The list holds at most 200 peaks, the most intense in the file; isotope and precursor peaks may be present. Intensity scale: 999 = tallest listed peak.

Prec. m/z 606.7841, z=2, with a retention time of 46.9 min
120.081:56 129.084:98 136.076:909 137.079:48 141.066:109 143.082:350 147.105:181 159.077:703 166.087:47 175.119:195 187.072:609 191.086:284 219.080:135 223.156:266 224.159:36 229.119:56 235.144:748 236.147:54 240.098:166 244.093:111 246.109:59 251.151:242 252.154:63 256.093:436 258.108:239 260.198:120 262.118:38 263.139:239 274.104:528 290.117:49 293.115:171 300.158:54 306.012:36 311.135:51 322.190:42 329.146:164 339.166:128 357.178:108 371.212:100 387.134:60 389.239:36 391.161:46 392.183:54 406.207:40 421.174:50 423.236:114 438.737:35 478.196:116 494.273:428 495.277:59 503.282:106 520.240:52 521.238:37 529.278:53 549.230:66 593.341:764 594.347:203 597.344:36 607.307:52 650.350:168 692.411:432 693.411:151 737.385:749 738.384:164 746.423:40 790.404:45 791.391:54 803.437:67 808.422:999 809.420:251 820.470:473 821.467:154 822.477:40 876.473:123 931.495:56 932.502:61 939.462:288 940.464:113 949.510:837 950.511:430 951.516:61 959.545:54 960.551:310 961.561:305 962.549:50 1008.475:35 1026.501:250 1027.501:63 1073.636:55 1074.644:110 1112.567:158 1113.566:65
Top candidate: DASMASFNELK, near certain
Modifications: none
Formula: C51H81N13O19S
Precursor error: +3.6 ppm
Cleavages seen: 8 of 10
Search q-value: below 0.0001
Protein: Thiol:disulfide interchange protein, hypothetical (BruAb1_1956, Q57AS4)
Location: 183-193
Species: Brucella abortus
Observed mass: 1211.554 Da
Residues the ladder does not order: D1-A2, L10-K11
Labelled peaks: imm F (120.081); a2 (159.077); b2 (187.072); a3 (246.109); b3-H2O (256.093); y2 (260.198); b3 (274.104); ASM internal (290.117); NEL-H2O internal (339.166); NEL internal (357.178); b4-H2O (387.134); y3 (389.239); FNE internal (391.161); SFNE internal (478.196); y4 (503.282); y5 (650.350); y6 (737.385); y6 M+1 (738.384); y7-H2O (790.404); y7-NH3 (791.391); y7 (808.422); y7 M+1 (809.420); y8 (939.462); y8 M+1 (940.464); y9-H2O (1008.475); y9 (1026.501); y9 M+1 (1027.501)

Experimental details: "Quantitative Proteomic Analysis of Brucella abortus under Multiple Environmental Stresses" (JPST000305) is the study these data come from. The sample was obtained from Brucella abortus. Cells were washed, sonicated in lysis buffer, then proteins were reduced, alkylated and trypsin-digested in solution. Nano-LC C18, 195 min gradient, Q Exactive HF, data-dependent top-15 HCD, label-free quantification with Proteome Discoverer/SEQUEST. Conditions of this sample: strain: 104-M; material: cells. The digest was prepared with trypsin.